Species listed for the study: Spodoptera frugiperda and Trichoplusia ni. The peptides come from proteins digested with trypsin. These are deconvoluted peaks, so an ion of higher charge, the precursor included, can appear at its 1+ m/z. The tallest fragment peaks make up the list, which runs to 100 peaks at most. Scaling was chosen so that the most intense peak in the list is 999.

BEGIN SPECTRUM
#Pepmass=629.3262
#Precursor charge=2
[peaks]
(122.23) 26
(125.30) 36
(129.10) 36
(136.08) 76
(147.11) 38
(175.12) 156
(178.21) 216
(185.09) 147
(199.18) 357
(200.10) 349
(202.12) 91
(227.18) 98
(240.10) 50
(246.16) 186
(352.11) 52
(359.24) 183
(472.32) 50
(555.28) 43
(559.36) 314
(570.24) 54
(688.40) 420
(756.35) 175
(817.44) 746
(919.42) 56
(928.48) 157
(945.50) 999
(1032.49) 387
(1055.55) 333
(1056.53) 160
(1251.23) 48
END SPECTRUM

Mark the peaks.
{"y1": 175.12, "y2": 246.16, "y3": 359.24, "y4": 472.32, "y5": 559.36, "y6": 688.40, "y7": 817.44, "y8": 945.50, "b2": 185.09, "y8-NH3": 928.48, "y9-H2O": 1055.55, "y9-NH3": 1056.53, "internal-LL-CO": 199.18, "internal-AQ": 200.10, "internal-LL": 227.18}

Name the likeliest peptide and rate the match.
(ac)-AAQQEESLLAR (confidence 99%)

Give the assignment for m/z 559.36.
The annotation at m/z 559.36 is y5, which stands for the last 5 residues (SLLAR), charge 1+.